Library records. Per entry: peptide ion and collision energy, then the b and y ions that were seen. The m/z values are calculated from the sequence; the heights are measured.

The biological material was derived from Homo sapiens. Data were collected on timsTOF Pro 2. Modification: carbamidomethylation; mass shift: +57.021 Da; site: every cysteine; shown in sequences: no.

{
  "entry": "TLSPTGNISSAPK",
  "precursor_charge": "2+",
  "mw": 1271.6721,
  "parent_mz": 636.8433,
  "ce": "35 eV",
  "data": [[215.139, 9999, "b2+"], [244.166, 8334, "y2+"], [773.415, 6113, "y8+"], [874.463, 1852, "y9+"], [971.516, 5000, "y10+"], [1058.548, 1852, "y11+"]]
}

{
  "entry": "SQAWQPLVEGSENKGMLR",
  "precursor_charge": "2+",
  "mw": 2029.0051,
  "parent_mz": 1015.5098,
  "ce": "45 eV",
  "data": [[287.135, 9999, "b3+"], [288.203, 5712, "y2+"], [473.214, 4694, "b4+"], [476.265, 4284, "y4+"], [601.273, 4694, "b5+"], [604.360, 2654, "y5+"], [698.326, 7753, "b6+"], [718.403, 2041, "y6+"], [811.410, 2041, "b7+"], [991.499, 8568, "y9+"], [1039.521, 2448, "b9+"], [1120.542, 2041, "y10+"], [1219.610, 2245, "y11+"], [1332.694, 6733, "y12+"], [1429.747, 5307, "y13+"], [1557.805, 2245, "y14+"]]
}

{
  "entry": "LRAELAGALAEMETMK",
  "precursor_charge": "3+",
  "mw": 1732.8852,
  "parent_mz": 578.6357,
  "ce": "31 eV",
  "data": [[508.244, 5795, "y4+"], [540.757, 6664, "y10++"], [639.284, 5219, "y5+"], [711.415, 3913, "b7+"], [768.327, 1594, "y6+"], [782.452, 5219, "b8+"], [839.364, 6088, "y7+"], [952.448, 9999, "y8+"], [1095.616, 3332, "b11+"], [1151.543, 2029, "y11+"]]
}

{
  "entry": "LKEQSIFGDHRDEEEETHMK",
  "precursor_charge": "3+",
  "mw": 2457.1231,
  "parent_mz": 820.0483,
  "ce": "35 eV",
  "data": [[371.229, 5668, "b3+"], [415.212, 4960, "y3+"], [499.287, 787, "b4+"], [516.260, 4172, "y4+"], [586.320, 6772, "b5+"], [652.283, 3386, "y10++"], [656.344, 2993, "b11++"], [699.404, 787, "b6+"], [713.857, 3464, "b12++"], [720.812, 9135, "y11++"], [774.345, 2519, "y6+"], [806.836, 9999, "y13++"], [880.371, 3701, "y14++"], [903.388, 787, "y7+"], [936.913, 866, "y15++"], [971.943, 6376, "b16++"], [980.429, 4409, "y16++"], [1018.520, 7953, "b9+"], [1022.466, 4409, "b17++"], [1032.430, 1889, "y8+"], [1044.458, 4409, "y17++"], [1090.996, 787, "b18++"], [1108.979, 4724, "y18++"], [1147.457, 2047, "y9+"], [1156.516, 1811, "b19++"], [1173.027, 5512, "y19++"], [1440.617, 1732, "y11+"]]
}

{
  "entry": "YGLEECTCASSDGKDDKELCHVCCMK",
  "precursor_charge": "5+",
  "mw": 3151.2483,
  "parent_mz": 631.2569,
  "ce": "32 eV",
  "data": [[278.153, 4284, "y2+"], [334.176, 8568, "b3+"], [438.184, 2856, "y3+"], [463.219, 9999, "b4+"], [497.690, 6249, "y7++"], [554.232, 2232, "y8++"], [598.215, 7499, "y4+"], [618.753, 7587, "y9++"], [682.801, 893, "y10++"], [697.283, 5356, "y5+"], [740.314, 4909, "y11++"], [752.292, 4284, "b6+"], [797.828, 5981, "y12++"], [890.386, 2053, "y14++"], [947.899, 982, "y15++"], [991.415, 3125, "y16++"], [994.373, 2768, "y7+"], [1034.931, 5087, "y17++"], [1070.450, 6518, "y18++"], [1107.457, 1964, "y8+"]]
}

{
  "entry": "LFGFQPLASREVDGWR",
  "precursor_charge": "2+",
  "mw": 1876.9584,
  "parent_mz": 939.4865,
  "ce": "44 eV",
  "data": [[632.315, 9242, "y5+"], [690.361, 9999, "b6+"], [803.445, 3635, "b7+"], [1075.528, 4848, "y9+"], [1117.615, 4545, "b10+"], [1188.612, 8334, "y10+"], [1246.658, 1515, "b11+"], [1345.726, 3181, "b12+"], [1413.723, 8334, "y12+"]]
}

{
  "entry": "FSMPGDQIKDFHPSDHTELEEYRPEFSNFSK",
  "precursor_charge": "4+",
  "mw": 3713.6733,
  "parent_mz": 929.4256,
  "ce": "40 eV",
  "data": [[235.108, 7714, "b2+"], [556.280, 7997, "y9++"], [637.812, 3000, "y10++"], [702.324, 9999, "b12++"], [702.333, 9857, "y11++"], [858.399, 3000, "y7+"], [920.410, 3427, "b16++"], [1064.484, 3142, "y17++"], [1091.997, 3142, "b19++"], [1119.514, 3571, "b10+"], [1156.518, 6430, "b20++"], [1156.527, 5859, "y19++"], [1266.582, 3000, "b11+"], [1420.151, 5141, "y23++"]]
}

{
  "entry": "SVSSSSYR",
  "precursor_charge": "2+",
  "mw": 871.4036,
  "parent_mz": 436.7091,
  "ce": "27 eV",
  "data": [[274.140, 509, "b3+"], [338.182, 409, "y2+"], [425.214, 1117, "y3+"], [512.246, 3003, "y4+"], [599.278, 1257, "y5+"], [686.310, 9999, "y6+"], [785.379, 130, "y7+"]]
}

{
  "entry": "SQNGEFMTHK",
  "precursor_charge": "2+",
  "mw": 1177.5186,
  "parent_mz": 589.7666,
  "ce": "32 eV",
  "data": [[216.098, 2712, "b2+"], [284.172, 4492, "y2+"], [385.219, 5000, "y3+"], [387.162, 3134, "b4+"], [516.260, 3899, "y4+"], [663.273, 5932, "b6+"], [663.328, 5170, "y5+"], [792.371, 4152, "y6+"], [849.392, 5507, "y7+"], [963.435, 9999, "y8+"]]
}

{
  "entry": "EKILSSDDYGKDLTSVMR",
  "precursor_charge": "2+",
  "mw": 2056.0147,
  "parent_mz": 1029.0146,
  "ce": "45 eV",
  "data": [[706.392, 2340, "y6+"], [821.419, 4892, "y7+"], [888.431, 2127, "b8+"], [1351.638, 8725, "b12+"], [1399.652, 5746, "y12+"], [1573.716, 9999, "y14+"]]
}